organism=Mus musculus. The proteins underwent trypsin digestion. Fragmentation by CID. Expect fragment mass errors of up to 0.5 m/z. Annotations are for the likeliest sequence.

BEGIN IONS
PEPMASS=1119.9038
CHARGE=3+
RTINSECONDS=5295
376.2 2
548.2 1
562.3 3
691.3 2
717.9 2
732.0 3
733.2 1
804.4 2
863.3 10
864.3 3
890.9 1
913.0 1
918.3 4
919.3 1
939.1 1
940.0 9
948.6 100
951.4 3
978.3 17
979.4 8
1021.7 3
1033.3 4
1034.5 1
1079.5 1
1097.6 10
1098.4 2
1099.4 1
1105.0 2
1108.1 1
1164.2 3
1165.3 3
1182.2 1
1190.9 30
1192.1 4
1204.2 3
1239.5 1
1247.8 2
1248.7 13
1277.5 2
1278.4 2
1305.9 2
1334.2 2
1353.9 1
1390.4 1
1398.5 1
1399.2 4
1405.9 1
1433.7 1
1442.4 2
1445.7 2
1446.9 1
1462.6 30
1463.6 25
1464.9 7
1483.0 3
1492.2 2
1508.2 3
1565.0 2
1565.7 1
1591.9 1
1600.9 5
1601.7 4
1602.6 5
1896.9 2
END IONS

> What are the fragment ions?
562.3 y3 +SVK[+229.1629], 691.3 y4 +E, 804.4 y5 +L, 951.4 y6 +F, 1462.6 y11, 1097.6 y17²⁺, 1190.9 y19²⁺ +GE, 1305.9 y21²⁺ +DD, 1508.2 y25²⁺, 548.2 b3 +[+229.1629]-NGF, 863.3 b6 +SLD, 978.3 b7 +D, 1164.2 b9 +GE, 948.6 b15²⁺, 1204.2 b20²⁺, 940.0 b15-NH3²⁺, 864.3 b6 M+1, 979.4 b7 M+1, 1463.6 y11 M+1

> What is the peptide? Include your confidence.
[+229.1629]-NGFSLDDGELRPYSDPTNAQFLESVK[+229.1629] - 99%